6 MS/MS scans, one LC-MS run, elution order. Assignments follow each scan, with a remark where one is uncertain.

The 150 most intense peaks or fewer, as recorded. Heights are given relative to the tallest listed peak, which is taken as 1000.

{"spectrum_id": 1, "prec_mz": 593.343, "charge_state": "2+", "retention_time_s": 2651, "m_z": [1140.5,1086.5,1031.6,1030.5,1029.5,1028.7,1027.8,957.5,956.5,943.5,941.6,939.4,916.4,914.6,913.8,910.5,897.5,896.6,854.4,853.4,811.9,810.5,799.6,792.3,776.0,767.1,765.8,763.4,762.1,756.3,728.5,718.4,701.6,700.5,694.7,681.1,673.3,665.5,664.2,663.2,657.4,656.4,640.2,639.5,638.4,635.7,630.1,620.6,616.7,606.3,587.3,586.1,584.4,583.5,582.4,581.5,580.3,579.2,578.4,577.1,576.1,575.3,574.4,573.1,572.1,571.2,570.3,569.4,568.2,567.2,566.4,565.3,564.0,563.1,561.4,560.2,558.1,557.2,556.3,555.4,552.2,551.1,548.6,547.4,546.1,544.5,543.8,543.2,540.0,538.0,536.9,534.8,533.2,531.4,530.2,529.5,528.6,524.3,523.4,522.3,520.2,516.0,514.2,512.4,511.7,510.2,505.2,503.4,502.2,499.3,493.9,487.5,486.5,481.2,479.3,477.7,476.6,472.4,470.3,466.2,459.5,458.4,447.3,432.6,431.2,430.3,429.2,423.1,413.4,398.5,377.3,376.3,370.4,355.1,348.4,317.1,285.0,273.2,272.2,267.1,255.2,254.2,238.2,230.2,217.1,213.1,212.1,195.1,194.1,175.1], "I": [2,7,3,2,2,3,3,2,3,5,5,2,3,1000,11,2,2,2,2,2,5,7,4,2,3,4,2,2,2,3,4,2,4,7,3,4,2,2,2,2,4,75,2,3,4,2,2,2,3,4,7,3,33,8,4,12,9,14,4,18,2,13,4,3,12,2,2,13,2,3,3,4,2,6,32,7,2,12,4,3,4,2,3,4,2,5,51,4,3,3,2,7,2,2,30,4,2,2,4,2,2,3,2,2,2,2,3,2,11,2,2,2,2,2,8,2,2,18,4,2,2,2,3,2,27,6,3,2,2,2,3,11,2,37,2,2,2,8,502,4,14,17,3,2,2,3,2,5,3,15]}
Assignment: no peptide assigned
Precursor neutral mass: 1184.671 Da

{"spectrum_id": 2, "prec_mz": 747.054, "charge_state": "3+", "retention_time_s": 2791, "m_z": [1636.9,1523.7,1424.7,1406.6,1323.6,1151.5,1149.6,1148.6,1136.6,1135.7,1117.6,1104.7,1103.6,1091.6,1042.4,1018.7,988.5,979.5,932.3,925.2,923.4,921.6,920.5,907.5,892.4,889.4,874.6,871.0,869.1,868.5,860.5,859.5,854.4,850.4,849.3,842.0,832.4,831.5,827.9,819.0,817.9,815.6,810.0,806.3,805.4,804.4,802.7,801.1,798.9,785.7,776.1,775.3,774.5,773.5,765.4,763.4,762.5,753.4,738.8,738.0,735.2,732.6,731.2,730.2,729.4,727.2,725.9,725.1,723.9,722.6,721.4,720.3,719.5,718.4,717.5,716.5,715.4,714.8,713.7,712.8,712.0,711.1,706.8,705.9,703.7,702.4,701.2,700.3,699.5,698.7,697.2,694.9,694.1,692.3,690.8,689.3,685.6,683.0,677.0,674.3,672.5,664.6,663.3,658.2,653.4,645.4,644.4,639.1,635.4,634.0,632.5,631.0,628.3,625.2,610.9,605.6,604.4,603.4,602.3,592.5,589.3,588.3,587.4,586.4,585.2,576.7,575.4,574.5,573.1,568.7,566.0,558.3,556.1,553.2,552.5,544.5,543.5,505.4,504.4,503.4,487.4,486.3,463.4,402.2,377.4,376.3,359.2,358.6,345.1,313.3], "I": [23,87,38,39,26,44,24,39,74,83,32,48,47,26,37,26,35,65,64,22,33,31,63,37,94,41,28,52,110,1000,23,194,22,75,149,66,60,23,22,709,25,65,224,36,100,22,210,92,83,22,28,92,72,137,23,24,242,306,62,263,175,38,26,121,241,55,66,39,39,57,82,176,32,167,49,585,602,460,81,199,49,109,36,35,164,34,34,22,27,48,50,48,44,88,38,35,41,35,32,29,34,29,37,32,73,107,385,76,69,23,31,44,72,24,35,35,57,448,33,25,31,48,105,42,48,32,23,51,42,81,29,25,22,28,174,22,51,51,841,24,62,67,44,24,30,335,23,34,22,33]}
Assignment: [TMT6plex]-NGSTESSSGDGDTVLVQK[TMT6plex] (almost certain, 99%)
Chemical formula: C86[13C]8H157N23[15N]2O37
Precursor neutral mass: 2238.140 Da
Peak annotations:
376.3: y1+
377.4: y1+ M+1
504.4: y2+
505.4: y2+ M+1
603.4: y3+
604.4: y3+ M+1
712.8: b13++
716.5: y4+
717.5: y4+ M+1
718.4: b5+
719.5: b5+ M+1
753.4: b14-H2O++
762.5: b14++
805.4: b6+
806.3: b6+ M+1
810.0: b15-H2O++
815.6: y5+
819.0: b15++
859.5: b16-H2O++
868.5: b16++
892.4: b7+
979.5: b8+
1151.5: b10+
1323.6: b12+
1424.7: b13+
1523.7: b14+
1636.9: b15+

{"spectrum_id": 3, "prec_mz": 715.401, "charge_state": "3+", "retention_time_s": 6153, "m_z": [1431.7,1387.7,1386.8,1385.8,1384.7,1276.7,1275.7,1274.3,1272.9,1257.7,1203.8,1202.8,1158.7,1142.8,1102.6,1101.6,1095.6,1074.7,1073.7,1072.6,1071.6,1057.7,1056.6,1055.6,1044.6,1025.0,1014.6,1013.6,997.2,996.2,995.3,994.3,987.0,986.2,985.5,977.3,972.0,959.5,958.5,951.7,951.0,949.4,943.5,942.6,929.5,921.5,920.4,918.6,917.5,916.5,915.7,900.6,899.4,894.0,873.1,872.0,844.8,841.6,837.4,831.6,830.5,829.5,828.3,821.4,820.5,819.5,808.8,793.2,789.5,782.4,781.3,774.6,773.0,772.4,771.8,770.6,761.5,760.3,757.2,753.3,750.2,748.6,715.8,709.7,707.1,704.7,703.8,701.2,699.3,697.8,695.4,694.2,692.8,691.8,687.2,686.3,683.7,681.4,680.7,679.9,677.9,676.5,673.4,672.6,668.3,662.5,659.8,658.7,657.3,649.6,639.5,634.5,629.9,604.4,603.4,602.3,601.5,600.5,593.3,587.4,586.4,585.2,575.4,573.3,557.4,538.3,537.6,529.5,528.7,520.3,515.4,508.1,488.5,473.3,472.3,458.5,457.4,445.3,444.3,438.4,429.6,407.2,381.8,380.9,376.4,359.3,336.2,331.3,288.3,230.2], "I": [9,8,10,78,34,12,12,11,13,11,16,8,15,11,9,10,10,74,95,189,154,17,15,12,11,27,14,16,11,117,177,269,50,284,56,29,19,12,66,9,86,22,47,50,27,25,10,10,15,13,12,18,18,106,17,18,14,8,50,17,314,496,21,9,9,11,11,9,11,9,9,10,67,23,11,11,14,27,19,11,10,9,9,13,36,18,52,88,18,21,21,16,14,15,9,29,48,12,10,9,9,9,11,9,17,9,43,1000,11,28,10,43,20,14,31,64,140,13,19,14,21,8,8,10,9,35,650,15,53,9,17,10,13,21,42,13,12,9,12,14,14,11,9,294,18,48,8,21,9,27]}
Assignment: [TMT6plex]-EIEIDIEPTDK[TMT6plex]VER (almost certain, 98%)
Chemical formula: C88[13C]8H160N20[15N]2O32
Precursor neutral mass: 2143.181 Da
Peak annotations:
331.3: a1+
359.3: b1+
380.9: y4++
472.3: b2+
537.6: y7++
601.5: b3+
602.3: b3+ M+1
658.7: y9++
707.1: y10-H2O++
829.5: b5+
830.5: b5+ M+1
894.0: y13++
942.6: b6+
1071.6: b7+
1384.7: b10+

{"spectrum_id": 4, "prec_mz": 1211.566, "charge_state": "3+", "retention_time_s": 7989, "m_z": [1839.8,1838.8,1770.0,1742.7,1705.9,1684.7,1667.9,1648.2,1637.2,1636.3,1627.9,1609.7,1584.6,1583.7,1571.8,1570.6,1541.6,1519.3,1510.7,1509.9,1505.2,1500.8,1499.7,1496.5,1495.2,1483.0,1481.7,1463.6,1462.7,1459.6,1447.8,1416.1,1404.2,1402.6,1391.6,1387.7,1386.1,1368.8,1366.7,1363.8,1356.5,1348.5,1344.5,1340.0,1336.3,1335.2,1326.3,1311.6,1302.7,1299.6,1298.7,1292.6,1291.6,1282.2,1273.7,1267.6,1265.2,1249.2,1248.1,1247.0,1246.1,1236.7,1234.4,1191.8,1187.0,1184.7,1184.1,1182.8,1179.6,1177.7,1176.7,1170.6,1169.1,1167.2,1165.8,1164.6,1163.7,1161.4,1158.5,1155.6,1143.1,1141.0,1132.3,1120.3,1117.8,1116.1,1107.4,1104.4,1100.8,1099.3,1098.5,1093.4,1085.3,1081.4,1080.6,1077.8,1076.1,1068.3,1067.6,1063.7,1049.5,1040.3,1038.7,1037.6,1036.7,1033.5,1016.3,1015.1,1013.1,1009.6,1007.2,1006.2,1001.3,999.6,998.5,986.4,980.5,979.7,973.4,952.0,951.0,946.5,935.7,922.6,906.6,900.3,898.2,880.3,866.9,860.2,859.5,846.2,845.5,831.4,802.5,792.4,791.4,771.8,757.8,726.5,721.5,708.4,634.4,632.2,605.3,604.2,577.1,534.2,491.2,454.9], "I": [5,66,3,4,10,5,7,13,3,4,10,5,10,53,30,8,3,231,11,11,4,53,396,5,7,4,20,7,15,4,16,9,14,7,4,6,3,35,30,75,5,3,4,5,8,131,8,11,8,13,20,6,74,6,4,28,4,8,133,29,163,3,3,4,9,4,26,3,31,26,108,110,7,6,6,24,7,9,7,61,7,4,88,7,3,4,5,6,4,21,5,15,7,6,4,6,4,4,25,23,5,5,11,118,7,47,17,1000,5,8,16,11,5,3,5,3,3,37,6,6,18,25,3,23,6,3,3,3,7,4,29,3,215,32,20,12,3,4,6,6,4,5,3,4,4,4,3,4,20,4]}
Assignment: no reliable match
Precursor neutral mass: 3631.676 Da

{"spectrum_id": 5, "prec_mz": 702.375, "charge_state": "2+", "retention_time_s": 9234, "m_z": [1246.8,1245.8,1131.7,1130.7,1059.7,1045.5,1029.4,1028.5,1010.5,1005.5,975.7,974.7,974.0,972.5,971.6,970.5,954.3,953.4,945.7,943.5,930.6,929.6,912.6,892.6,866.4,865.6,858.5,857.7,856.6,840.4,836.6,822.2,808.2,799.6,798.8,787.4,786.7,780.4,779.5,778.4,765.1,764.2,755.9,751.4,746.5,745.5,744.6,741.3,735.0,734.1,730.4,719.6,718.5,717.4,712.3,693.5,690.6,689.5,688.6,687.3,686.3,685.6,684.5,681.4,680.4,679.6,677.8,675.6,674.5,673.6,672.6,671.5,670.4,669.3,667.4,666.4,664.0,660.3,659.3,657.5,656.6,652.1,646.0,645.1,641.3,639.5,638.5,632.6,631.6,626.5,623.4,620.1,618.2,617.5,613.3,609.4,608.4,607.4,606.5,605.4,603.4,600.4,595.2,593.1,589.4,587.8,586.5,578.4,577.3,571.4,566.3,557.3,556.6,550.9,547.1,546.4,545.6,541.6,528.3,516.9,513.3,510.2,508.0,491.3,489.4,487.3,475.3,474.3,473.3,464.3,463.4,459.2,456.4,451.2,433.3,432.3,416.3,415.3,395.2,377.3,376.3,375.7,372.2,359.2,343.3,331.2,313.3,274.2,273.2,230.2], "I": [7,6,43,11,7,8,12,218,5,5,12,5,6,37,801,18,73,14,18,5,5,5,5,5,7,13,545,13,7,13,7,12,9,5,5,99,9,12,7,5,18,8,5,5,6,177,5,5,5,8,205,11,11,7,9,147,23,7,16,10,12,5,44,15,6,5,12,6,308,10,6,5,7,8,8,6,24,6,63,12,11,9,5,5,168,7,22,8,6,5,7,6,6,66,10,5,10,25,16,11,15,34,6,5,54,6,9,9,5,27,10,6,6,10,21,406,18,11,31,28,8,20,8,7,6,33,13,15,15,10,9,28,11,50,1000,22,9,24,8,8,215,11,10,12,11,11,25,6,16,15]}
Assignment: unassigned
Precursor neutral mass: 1402.735 Da

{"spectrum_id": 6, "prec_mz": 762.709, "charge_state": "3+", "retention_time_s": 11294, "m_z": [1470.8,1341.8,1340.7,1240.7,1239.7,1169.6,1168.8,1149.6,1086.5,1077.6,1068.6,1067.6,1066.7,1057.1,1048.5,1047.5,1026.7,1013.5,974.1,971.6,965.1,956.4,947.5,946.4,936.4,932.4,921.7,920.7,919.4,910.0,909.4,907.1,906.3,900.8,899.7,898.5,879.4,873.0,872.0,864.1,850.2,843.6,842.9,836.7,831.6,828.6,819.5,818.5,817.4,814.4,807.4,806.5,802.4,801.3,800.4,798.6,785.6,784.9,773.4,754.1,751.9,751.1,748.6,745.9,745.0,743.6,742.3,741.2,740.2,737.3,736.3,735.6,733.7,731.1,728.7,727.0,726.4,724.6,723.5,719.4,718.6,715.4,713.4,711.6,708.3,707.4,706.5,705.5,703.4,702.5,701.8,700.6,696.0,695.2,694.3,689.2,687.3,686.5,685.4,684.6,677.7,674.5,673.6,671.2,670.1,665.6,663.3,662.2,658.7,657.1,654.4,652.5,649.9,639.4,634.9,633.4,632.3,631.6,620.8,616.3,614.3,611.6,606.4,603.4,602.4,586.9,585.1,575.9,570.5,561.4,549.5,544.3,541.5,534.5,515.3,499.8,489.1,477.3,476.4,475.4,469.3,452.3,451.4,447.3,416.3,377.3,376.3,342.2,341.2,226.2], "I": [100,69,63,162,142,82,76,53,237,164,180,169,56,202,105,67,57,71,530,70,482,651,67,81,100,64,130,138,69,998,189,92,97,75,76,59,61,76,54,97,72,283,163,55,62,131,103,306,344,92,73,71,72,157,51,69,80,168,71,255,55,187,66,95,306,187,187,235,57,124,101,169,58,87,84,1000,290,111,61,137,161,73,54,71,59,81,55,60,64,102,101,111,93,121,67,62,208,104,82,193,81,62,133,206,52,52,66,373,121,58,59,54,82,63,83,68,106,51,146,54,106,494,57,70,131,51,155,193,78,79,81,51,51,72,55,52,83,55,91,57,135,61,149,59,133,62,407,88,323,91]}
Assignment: [TMT6plex]-SVLEDFFTATEGQYQPQP (highly likely, 90%)
Chemical formula: C101[13C]4H153N22[15N]O34
Precursor neutral mass: 2285.105 Da
Peak annotations:
341.2: y3+
416.3: b2+
469.3: y4+
611.6: b9-H2O++
614.3: y5-H2O+
632.3: y5+
662.2: b10-H2O++
671.2: b10++
735.6: b11++
773.4: b5+
800.4: y7-NH3+
817.4: y7+
909.4: b14++
920.7: b6+
946.4: y8+
1047.5: y9+
1067.6: b7+
1168.8: b8+
1239.7: b9+
1340.7: b10+

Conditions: Derived from Homo sapiens. Conditions of this sample: run type: fraction series; strain: Jurkat; material: cells; health: T-cell acute lymphoblastic leukemia cell line; time: 4 hours; tmt channels: vehicle (DMSO) x3, ALV1 1 µM, ALV2 1 µM; fraction: 10. The proteins had been digested by trypsin. Tandem mass spectra were obtained on Orbitrap Fusion Lumos by means of CID fragmentation. The fragment scans are low resolution (about ±0.5 m/z).